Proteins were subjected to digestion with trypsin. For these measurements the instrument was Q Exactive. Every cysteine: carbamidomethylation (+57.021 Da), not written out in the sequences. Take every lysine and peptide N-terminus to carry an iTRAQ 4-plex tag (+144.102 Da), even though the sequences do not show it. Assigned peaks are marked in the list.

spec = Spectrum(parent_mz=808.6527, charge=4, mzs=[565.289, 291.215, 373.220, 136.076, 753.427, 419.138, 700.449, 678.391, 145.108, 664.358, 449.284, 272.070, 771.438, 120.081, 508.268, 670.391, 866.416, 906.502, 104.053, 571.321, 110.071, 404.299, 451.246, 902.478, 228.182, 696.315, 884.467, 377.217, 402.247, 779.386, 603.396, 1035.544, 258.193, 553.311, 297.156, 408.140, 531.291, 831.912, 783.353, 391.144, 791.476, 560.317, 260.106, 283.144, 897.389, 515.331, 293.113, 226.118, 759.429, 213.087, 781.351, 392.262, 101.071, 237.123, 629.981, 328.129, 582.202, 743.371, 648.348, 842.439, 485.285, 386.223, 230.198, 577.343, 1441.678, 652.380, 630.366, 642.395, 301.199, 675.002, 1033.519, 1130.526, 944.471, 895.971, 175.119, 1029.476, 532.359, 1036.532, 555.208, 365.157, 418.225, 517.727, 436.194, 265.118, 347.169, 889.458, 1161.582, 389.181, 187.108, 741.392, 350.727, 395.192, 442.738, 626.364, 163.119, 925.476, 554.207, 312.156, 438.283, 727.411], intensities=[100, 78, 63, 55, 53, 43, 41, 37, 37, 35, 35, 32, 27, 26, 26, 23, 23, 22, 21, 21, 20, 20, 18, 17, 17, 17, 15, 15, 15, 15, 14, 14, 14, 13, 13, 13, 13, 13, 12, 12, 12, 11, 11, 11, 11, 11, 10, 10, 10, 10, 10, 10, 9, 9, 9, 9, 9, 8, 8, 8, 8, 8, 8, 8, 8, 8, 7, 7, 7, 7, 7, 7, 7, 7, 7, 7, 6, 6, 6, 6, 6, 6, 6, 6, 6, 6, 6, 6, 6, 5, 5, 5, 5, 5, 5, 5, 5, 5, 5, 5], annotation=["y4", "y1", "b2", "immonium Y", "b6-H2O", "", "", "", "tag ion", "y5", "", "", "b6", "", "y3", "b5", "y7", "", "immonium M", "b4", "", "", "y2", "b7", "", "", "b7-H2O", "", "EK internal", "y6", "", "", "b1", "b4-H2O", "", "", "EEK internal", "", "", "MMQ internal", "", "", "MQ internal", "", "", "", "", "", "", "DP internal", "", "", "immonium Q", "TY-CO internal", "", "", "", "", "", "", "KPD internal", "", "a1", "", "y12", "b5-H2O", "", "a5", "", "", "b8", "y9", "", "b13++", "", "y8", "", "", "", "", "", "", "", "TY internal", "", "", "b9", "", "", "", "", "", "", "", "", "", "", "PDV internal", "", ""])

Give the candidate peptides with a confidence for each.
IDPTVTMMQVEEKPDVTYSDVGGCK
Probability: 0.99

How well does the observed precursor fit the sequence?
The error is -1.8 ppm relative to the theoretical m/z of 808.6541.

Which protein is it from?
26S proteasome regulatory subunit 7 (Psmc2, P46471), residues 157 to 181.

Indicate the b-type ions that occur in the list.
b1, b2, b4, b5, b6, b7, b8, b9 and b13.